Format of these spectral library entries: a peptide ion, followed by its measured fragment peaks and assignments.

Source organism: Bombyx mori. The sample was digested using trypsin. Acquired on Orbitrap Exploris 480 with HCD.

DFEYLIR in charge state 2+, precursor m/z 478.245
100.112[5]
101.071[4]
102.055[10] [E immonium]
104.053[10]
110.071[20]
116.071[4]
120.081[53] [F immonium]
128.107[72]
129.102[32]
130.066[7]
130.086[20]
136.076[32] [Y immonium]
141.102[4]
146.097[4]
147.113[29]
158.093[6] [y1-NH3]
159.092[10]
162.092[4]
169.134[6]
175.089[13]
175.119[36] [y1]
177.103[4]
183.113[5]
183.150[4]
197.128[5]
199.181[18] [internal LI-CO]
201.124[35]
215.140[6]
217.098[6]
226.154[4]
227.176[12] [internal LI]
228.135[4]
229.118[6]
232.141[5]
235.108[100] [a2]
241.191[8]
243.134[4]
244.166[24]
249.125[4]
249.161[4] [internal YL-CO]
260.197[8]
263.105[15] [b2]
267.111[5]
271.177[7] [y2-NH3]
277.156[4] [internal YL]
280.111[8]
288.203[10] [y2]
309.161[4]
372.177[7]
401.288[15] [y3]
538.264[8]
554.305[4]
564.352[38] [y4]
567.255[6]
614.350[9]
615.355[13]
647.352[14]
653.327[4]
671.343[4]
675.384[10] [y5-H2O]
693.395[57] [y5]
728.428[13]
820.406[5]
905.344[4]
Match confidence: high, 90%

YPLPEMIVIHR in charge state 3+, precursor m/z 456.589
147.044[45]
147.113[13]
158.092[17] [y1-NH3]
175.087[12]
175.119[100] [y1]
183.079[7]
183.149[53]
185.165[12]
189.102[7]
199.108[19]
205.061[18]
211.144[23]
211.180[15]
213.160[10]
217.098[21]
223.072[13]
227.103[41]
233.130[16] [a2]
235.108[70]
243.112[10] [b2-H2O]
245.093[43]
261.125[16] [b2]
262.669[6] [y4^2]
273.087[11]
288.135[13]
289.134[17]
295.152[13] [y2-NH3]
306.160[45]
312.179[40] [y2]
316.171[11]
344.161[9]
358.142[53] [internal PEM]
360.120[12]
374.208[8] [b3]
409.221[17]
412.690[21]
425.263[63] [y3]
429.261[86]
437.240[10] [internal PLPE]
440.244[8] [y7-H2O^2]
443.233[8]
453.229[71]
471.231[13] [internal LPEM]
497.780[41] [y8^2]
522.308[24]
524.332[84] [y4]
552.298[57]
568.277[10] [internal PLPEM]
600.308[16] [b5]
619.359[24]
633.318[6]
635.382[6]
637.419[32] [y5]
649.315[58]
674.356[7]
677.308[16]
703.344[6]
731.342[17] [b6]
766.426[11]
768.455[37] [y6]
796.387[10]
824.382[22]
897.500[27] [y7]
994.550[29] [y8]
Match confidence: very high, 99%